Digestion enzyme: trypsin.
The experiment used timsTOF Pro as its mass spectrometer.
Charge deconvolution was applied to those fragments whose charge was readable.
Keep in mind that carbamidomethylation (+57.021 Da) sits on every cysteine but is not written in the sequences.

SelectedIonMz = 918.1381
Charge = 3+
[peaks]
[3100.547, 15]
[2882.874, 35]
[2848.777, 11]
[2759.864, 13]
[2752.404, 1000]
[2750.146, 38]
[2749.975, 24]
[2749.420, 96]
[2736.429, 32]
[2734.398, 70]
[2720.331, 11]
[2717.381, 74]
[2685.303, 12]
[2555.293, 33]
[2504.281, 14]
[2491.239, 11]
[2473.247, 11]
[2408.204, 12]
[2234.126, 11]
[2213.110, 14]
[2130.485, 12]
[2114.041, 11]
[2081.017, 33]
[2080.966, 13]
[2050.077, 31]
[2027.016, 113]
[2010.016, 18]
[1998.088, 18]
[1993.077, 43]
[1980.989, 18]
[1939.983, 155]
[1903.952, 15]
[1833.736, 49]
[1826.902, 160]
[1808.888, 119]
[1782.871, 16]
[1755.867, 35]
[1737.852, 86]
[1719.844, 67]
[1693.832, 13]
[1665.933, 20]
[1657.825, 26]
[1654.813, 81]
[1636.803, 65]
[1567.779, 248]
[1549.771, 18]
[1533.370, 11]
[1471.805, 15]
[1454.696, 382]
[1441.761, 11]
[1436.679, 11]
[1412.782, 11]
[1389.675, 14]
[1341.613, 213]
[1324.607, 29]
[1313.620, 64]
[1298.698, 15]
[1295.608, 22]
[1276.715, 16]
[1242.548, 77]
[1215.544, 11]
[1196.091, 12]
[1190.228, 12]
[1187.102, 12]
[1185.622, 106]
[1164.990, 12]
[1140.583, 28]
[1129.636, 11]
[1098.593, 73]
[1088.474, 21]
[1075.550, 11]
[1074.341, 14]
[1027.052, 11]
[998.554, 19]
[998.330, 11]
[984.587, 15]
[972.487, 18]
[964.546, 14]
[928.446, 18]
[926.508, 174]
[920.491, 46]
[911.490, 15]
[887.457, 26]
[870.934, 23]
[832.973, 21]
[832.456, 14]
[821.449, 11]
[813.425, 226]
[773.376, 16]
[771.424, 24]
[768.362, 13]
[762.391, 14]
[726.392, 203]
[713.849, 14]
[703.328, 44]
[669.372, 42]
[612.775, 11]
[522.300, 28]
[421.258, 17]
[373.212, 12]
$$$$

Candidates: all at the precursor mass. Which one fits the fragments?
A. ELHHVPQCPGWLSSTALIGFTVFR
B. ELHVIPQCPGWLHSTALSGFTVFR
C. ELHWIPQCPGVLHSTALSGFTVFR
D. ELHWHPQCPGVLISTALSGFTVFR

D fits best.

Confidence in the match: high
Ion assignments: 421.258 (y3) | 522.300 (y4) | 612.775 (b10-H2O^2) | 669.372 (y5) | 703.328 (b5) | 726.392 (y6) | 813.425 (y7) | 832.973 (y16^2) | 926.508 (y8) | 928.446 (b7) | 1088.474 (b8) | 1098.593 (y10) | 1185.622 (y11) | 1187.102 (y21^2) | 1242.548 (b10) | 1298.698 (y12) | 1313.620 (a11) | 1341.613 (b11) | 1436.679 (b12-H2O) | 1454.696 (b12) | 1549.771 (b13-H2O) | 1567.779 (b13) | 1636.803 (b14-H2O) | 1654.813 (b14) | 1737.852 (b15-H2O) | 1755.867 (b15) | 1808.888 (b16-H2O) | 1826.902 (b16) | 1939.983 (b17) | 2027.016 (b18) | 2050.077 (y19) | 2213.110 (b20-H2O) | 2752.404 (prec)